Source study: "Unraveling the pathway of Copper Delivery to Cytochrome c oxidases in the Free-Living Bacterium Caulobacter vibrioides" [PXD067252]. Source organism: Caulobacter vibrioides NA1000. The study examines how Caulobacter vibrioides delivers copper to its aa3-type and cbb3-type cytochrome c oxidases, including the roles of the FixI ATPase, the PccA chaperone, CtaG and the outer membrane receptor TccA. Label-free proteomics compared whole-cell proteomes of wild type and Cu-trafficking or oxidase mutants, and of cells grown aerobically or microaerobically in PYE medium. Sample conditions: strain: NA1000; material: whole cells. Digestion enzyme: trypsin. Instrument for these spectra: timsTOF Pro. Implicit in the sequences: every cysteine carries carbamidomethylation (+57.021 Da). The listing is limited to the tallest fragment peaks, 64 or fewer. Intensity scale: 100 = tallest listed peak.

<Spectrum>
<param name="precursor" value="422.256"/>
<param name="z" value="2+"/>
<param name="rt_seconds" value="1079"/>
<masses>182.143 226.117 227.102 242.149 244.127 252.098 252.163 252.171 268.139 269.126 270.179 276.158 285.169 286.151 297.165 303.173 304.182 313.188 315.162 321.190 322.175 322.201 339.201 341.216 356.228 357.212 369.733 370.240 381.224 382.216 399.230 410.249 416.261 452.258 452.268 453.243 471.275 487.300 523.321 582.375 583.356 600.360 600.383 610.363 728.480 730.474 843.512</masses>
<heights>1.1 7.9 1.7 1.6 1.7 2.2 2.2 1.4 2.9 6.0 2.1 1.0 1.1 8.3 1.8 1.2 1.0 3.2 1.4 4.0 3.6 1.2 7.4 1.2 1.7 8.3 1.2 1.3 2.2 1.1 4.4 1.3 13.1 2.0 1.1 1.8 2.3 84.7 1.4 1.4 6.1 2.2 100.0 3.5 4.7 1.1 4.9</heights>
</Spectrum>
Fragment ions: 226.117 -> b2-H2O | 227.102 -> b2-NH3 | 242.149 -> internal LQ | 244.127 -> b2 | 285.169 -> y2-H2O | 286.151 -> y2-NH3 | 303.173 -> y2 | 313.188 -> internal ALQ | 339.201 -> b3-H2O | 356.228 -> y6-NH3²⁺ | 357.212 -> b3 | 399.230 -> y3-NH3 | 416.261 -> y3 | 487.300 -> y4 | 523.321 -> b5-H2O | 583.356 -> y5-NH3 | 600.383 -> y5 | 728.480 -> y6
Candidate: DKLALQR - 0.99
Mods: none
Protein match: Chaperone protein DnaK (dnaK, P20442)
Measured neutral mass: 842.497 Da
Order not shown by the fragments: Q6-R7